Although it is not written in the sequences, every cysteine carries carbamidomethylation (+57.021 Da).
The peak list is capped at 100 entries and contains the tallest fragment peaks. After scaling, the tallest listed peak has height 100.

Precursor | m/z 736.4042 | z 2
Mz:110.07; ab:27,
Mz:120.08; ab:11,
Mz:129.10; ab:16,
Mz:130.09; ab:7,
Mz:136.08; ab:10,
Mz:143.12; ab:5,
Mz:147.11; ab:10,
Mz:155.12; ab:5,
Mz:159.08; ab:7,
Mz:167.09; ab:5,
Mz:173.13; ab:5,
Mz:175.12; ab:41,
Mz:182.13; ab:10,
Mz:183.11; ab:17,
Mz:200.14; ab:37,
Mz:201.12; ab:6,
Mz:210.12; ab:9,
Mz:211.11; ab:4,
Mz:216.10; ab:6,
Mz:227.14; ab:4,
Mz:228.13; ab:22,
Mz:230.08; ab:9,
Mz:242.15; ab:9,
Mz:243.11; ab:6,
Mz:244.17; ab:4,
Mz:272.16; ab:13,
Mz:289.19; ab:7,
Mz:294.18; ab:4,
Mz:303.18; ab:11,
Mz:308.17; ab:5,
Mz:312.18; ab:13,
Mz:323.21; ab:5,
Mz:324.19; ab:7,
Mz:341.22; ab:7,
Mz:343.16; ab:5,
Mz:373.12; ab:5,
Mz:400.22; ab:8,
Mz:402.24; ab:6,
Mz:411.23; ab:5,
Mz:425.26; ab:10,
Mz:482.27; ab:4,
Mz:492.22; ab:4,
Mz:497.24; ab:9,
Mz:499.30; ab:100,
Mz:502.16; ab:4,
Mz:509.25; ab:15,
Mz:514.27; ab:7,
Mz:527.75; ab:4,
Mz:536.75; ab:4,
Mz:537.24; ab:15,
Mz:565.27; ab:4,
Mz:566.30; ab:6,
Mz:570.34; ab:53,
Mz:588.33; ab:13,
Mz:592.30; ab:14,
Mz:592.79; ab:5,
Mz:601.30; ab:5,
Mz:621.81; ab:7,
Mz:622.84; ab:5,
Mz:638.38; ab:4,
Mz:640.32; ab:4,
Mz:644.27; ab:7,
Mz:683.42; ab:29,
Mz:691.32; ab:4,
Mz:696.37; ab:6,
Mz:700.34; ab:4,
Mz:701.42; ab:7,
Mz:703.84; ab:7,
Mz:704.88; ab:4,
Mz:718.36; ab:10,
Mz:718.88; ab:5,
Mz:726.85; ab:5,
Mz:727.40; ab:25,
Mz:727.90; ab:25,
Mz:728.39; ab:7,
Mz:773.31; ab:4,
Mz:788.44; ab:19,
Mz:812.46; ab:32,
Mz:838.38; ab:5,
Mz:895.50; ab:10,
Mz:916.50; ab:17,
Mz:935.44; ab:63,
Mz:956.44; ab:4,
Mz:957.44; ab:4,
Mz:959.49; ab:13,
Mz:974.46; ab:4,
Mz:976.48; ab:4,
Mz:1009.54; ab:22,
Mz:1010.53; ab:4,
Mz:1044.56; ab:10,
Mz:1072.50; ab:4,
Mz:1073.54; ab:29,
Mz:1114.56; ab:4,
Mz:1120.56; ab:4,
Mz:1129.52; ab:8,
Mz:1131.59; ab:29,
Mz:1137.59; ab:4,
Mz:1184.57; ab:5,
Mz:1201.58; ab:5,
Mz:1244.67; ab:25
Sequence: QVLSQQSLYLHR
Confidence: 0.99
Modifications: none; Calculated monoisotopic mass: 1470.7943 Da; Error: -0.3 ppm; Matched intensity: 33%; Bond coverage: 9 of 11; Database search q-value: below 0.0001; Taxon: Mus musculus; Residues the ladder does not order: Q1-V2, S7-L8
Peaks accounted for: 175.12 (y(1)); 312.18 (y(2)); 425.26 (y(3)); 588.33 (y(4)); 788.44 (y(6)); 916.50 (y(7)); 1044.56 (y(8)); 1131.59 (y(9)); 566.30 (y(9)(2+)); 1244.67 (y(10)); 622.84 (y(10)(2+)); 228.13 (b(2)); 341.22 (b(3)); 514.27 (y(8)-NH3(2+)); 1114.56 (y(9)-NH3); 210.12 (b(2)-H2O); 211.11 (b(2)-NH3); 323.21 (b(3)-H2O); 324.19 (b(3)-NH3); 411.23 (b(4)-NH3); 200.14 (a(2)); 727.40 (precursor-H2O(2+)); 110.07 (immonium H); 136.08 (immonium Y); 727.90 (precursor-H2O(2+) isotope)
Likely interfering peptide: TGLQNM(+15.99)ELAPVQR, charge 2, m/z 736.88; its peaks: 159.08 (b(2)); 272.16 (b(3)); 303.18 (y(2)); 400.22 (b(4)); 402.24 (y(3)); 499.30 (y(4)); 570.34 (y(5)); 683.42 (y(6)); 812.46 (y(7)); 959.49 (y(8)); 1073.54 (y(9))

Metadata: organism=Mus musculus. The sample: strain: C57BL/6; material: jejunum enterocytes. The protease here was trypsin. MS2 fragmentation method: HCD.